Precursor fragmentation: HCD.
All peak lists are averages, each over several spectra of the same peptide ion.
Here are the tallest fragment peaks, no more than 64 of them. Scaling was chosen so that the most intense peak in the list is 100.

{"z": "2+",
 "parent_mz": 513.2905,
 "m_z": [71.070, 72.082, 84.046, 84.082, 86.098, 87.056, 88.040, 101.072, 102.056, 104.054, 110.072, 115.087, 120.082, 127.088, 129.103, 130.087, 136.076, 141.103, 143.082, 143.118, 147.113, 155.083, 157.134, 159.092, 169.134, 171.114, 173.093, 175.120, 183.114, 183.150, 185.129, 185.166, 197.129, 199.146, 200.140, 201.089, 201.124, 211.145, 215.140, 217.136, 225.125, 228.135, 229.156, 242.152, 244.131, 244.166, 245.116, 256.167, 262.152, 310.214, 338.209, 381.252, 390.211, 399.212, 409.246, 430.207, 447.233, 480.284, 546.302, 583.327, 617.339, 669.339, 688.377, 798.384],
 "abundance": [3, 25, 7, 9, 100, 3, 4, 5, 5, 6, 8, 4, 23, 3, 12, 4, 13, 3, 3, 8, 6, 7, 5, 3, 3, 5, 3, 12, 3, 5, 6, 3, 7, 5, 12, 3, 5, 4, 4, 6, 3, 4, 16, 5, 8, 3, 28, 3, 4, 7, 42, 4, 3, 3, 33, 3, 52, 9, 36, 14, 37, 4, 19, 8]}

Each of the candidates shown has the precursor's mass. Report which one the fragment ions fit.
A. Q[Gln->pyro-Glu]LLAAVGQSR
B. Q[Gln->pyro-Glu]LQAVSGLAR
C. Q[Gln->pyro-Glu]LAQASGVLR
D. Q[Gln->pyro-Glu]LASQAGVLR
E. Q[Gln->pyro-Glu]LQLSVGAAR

A.

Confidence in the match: 99%
Fragment matches: 72.082: imm. V, 84.046: a(1), 86.098: imm. L/I, 101.072: imm. Q, 115.087: AA-CO internal, 143.082: AA internal, 143.118: AV-CO internal, 157.134: LA-CO internal, 171.114: AV internal, 175.120: y(1), 185.129: LA internal, 197.129: a(2), 225.125: b(2), 228.135: AVG internal, 242.152: AAV internal, 256.167: LAA internal, 262.152: y(2), 310.214: a(3), 338.209: b(3), 381.252: a(4), 390.211: y(3), 409.246: b(4), 430.207: y(4)-NH3, 447.233: y(4), 480.284: b(5), 546.302: y(5), 617.339: y(6), 688.377: y(7)